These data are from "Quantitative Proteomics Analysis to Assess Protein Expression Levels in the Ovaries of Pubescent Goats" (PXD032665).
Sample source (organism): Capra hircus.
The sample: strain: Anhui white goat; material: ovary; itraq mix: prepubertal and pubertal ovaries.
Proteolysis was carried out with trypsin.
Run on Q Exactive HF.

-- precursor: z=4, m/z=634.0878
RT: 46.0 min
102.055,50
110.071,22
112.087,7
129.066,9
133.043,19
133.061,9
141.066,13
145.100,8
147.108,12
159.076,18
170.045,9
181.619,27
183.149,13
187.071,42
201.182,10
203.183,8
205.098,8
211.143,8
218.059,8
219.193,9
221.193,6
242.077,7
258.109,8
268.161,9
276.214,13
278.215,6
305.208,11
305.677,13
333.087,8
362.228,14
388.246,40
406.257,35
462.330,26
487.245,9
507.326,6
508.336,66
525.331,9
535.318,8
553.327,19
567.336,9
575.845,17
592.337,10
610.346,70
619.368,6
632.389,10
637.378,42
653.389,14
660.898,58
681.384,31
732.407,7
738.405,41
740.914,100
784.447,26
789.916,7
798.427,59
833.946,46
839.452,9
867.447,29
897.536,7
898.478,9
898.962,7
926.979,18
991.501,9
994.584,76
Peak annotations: 637.378 y2 | 784.447 y3 | 897.536 y4 | 994.584 y5 | 575.845 y6(2+) | 632.389 y7(2+) | 660.898 y8(2+) | 740.914 y9(2+) | 798.427 y10(2+) | 833.946 y11(2+) | 926.979 y13(2+) | 406.257 b1 | 553.327 b2 | 610.346 b3 | 681.384 b4 | 738.405 b5 | 867.447 b6 | 619.368 y2-H2O | 567.336 y6-NH3(2+) | 732.407 y9-NH3(2+) | 789.916 y10-NH3(2+) | 535.318 b2-H2O | 592.337 b3-H2O | 525.331 a2 | 653.389 a4 | 839.452 a6 | 129.066 GA internal | 159.076 GE-CO internal | 183.149 PL-CO internal | 187.071 GE internal | 205.098 FG internal | 211.143 PL internal | 218.059 C[Carbamidomethyl]G internal | 258.109 AGE internal | 333.087 DC[Carbamidomethyl]G internal | 487.245 C[Carbamidomethyl]GLR internal | 102.055 E immonium | 112.087 R-NH3 immonium | 133.043 C(cam) immonium
Likeliest peptide: [iTRAQ8plex]-TFGAGEADC[Carbamidomethyl]GLRPLFE[Carbamidomethyl]K[iTRAQ8plex]
Posterior probability: 90%
Modified residues: an iTRAQ 8-plex tag on the N-terminus, carbamidomethylation on C9, carbamidomethylation on E16 and an iTRAQ 8-plex tag on K17
Calculated mass: 2532.3256 Da
Error: -1.4 ppm
Share of listed intensity explained: 72%
Bonds covered: 15 of 16
Measured neutral mass: 2532.322 Da
Order not shown by the fragments: E16-K17